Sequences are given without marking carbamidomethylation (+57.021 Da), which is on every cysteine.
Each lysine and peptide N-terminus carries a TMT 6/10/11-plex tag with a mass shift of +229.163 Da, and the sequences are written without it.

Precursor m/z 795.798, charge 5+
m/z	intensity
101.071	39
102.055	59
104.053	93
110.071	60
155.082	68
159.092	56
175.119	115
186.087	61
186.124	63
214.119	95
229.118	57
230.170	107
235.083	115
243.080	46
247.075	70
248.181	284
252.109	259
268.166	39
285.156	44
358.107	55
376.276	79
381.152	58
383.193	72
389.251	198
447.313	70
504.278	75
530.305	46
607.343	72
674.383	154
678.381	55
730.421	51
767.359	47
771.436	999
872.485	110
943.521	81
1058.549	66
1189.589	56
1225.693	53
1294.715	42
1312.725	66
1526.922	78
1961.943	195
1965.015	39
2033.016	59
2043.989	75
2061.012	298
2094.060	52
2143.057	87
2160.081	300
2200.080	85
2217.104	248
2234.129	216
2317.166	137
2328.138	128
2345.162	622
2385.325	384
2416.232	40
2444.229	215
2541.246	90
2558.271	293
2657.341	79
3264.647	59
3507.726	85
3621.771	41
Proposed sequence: NHEEEMKEFSNQVVGQVNVEMDATPGIDLTR (prob. 99%)
Molecular formula: C163[13C]8H274N44[15N]2O58S2
Share of listed intensity explained: 70%
From protein: Keratin, type I cytoskeletal 13 (KRT13, P13646)
Location: 242-272
Protein's organism: Homo sapiens
Residues the ladder does not order: N1-Q12, G26-I27, L29-T30
Peak identities:
101.071	39	imm Q
102.055	59	imm E
104.053	93	imm M
110.071	60	imm H
155.082	68	int PG
159.092	56	unassigned
175.119	115	y1
186.087	61	int GQ
186.124	63	y3-18^2
214.119	95	int VN
229.118	57	int VE
230.170	107	whole tag
235.083	115	unassigned
243.080	46	unassigned
247.075	70	int MD
248.181	284	unassigned
252.109	259	unassigned
268.166	39	int PGI
285.156	44	int VGQ
358.107	55	unassigned
376.276	79	unassigned
381.152	58	unassigned
383.193	72	int PGID
389.251	198	y3
447.313	70	unassigned
504.278	75	y4
530.305	46	unassigned
607.343	72	unassigned
674.383	154	y6
678.381	55	unassigned
730.421	51	unassigned
767.359	47	unassigned
771.436	999	y7
872.485	110	y8
943.521	81	y9
1058.549	66	y10
1189.589	56	y11
1225.693	53	unassigned
1294.715	42	unassigned
1312.725	66	unassigned
1526.922	78	unassigned
1961.943	195	b12
1965.015	39	unassigned
2033.016	59	a13
2043.989	75	b13-17
2061.012	298	b13
2094.060	52	unassigned
2143.057	87	b14-17
2160.081	300	b14
2200.080	85	b15-17
2217.104	248	b15
2234.129	216	unassigned
2317.166	137	a16
2328.138	128	b16-17
2345.162	622	b16
2385.325	384	unassigned
2416.232	40	a17
2444.229	215	b17
2541.246	90	b18-17
2558.271	293	b18
2657.341	79	b19
3264.647	59	unassigned
3507.726	85	unassigned
3621.771	41	unassigned

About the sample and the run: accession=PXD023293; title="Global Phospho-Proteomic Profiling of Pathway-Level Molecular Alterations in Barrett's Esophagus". The sample analysed here came from Homo sapiens. Sample details: material: esophageal biopsy; multiplexed: Barrett's esophagus, paired adjacent normal and non-Barrett's control biopsies. The proteins had been digested by trypsin. Run on Q Exactive HF-X. Note that fragments of known charge are reported as if singly charged.